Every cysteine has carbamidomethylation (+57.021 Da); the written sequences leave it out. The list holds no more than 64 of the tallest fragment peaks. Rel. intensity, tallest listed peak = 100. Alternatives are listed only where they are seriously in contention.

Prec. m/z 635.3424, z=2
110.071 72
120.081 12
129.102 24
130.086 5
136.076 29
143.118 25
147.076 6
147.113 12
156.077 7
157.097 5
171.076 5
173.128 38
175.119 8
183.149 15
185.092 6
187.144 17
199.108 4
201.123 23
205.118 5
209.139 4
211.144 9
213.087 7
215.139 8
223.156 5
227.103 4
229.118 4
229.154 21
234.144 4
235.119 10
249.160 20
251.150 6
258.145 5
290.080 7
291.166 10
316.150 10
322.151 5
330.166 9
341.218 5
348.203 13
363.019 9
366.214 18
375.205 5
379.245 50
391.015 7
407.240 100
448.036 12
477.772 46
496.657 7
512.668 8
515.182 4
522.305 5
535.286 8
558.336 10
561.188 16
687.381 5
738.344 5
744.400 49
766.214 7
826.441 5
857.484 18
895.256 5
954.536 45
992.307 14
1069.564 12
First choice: SLDPLGEARPSK
ID confidence: 99%
Modifications: none | Calculated mass: 1268.6725 Da | Mass error: -1.7 ppm | Share of listed intensity explained: 32% | Taxon: Bos taurus
Peak labels: y1 at 147.113; y2 at 234.144; y5 at 558.336; y6 at 687.381; y7 at 744.400; y8 at 857.484; y9 at 954.536; y9^2+ at 477.772; y10 at 1069.564; y10^2+ at 535.286; b2 at 201.123; b3 at 316.150; y1-H2O at 129.102; y1-NH3 at 130.086; a2 at 173.128

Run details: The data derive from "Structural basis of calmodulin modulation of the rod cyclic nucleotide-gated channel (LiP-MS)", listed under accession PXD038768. Material from Bos taurus was analysed. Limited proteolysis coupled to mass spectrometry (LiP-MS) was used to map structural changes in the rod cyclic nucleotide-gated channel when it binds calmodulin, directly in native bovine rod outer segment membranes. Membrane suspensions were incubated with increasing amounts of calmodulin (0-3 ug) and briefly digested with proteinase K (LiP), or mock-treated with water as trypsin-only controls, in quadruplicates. Conditions of this sample: material: rod outer segment membranes. Proteins were proteolysed with trypsin. Acquired on Orbitrap Exploris 480 with HCD.